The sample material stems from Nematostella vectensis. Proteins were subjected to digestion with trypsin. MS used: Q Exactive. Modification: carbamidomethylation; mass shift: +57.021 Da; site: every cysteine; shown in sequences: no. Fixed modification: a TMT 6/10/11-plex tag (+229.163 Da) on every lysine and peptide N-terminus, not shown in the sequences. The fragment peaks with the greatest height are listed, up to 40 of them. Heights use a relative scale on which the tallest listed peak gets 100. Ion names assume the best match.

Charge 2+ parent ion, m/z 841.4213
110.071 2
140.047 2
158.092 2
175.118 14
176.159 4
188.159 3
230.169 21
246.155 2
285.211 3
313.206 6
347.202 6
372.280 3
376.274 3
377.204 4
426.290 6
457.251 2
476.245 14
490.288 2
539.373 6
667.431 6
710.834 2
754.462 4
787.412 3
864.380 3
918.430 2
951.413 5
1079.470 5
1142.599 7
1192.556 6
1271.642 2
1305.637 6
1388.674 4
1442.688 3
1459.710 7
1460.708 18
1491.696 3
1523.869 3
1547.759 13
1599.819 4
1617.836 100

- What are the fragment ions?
  175.118  y1 +R
246.155  y2 +A
347.202  y3 +T
476.245  y4 +E
864.380  y7 +WSD
951.413  y8 +S
1079.470  y9 +Q
1192.556  y10 +L
1305.637  y11 +L
377.204  b1 +M(ox)
490.288  b2 +L
158.092  y1-17
426.290  b2-64
539.373  b3-64
667.431  b4-64
754.462  b5-64
1142.599  b8-64
1271.642  b9-64
230.169  tag ion

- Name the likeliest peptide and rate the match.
  M(ox)LLQSWSDETAR 99%